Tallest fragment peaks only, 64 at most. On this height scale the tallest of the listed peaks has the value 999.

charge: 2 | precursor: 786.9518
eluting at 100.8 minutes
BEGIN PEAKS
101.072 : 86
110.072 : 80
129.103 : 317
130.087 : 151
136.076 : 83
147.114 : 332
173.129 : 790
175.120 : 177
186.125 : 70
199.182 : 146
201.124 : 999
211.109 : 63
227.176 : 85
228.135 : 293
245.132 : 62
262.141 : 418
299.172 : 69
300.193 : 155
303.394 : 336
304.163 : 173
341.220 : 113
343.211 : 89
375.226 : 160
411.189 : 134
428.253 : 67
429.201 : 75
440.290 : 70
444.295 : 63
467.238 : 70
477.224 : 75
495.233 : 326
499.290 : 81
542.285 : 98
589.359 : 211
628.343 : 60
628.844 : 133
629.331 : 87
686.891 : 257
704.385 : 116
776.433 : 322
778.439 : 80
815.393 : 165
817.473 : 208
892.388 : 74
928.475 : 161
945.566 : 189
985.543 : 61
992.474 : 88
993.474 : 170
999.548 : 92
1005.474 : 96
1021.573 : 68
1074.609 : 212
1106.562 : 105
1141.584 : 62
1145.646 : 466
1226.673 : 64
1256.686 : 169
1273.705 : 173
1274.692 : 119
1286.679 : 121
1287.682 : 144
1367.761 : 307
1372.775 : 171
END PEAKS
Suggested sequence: TVVQAEKLDTLLDK, 99%
PTMs: none; Formula: C69H121N17O24; Calculated mass: 1571.8770 Da; Backbone bonds with an ion: 11 of 13; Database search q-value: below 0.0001; Observed mass: 1571.889 Da; Residues whose order the peaks leave open: T1-V2, T10-L11
Assignments: 101.07 immonium Q, 129.10 y1-H2O, 130.09 y1-NH3, 147.11 y1, 173.13 a2, 199.18 LL-CO internal, 201.12 b2, 227.18 LL internal, 228.14 VQ internal, 262.14 y2, 299.17 VQA internal, 300.19 b3, 375.23 y3, 428.25 b4, 499.29 b5, 589.36 y5, 628.84 y11-NH3++, 686.89 y12++, 704.39 y6, 778.44 parent-NH3++, 817.47 y7, 945.57 y8, 1074.61 y9, 1145.65 y10, 1256.69 y11-NH3, 1273.71 y11, 1372.78 y12

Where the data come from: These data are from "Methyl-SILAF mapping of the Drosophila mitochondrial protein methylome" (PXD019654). Source organism: Drosophila melanogaster. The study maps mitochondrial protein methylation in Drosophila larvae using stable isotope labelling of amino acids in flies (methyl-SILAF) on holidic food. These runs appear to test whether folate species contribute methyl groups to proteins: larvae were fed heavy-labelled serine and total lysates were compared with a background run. Protein digestion was performed with trypsin. Fragmentation | HCD.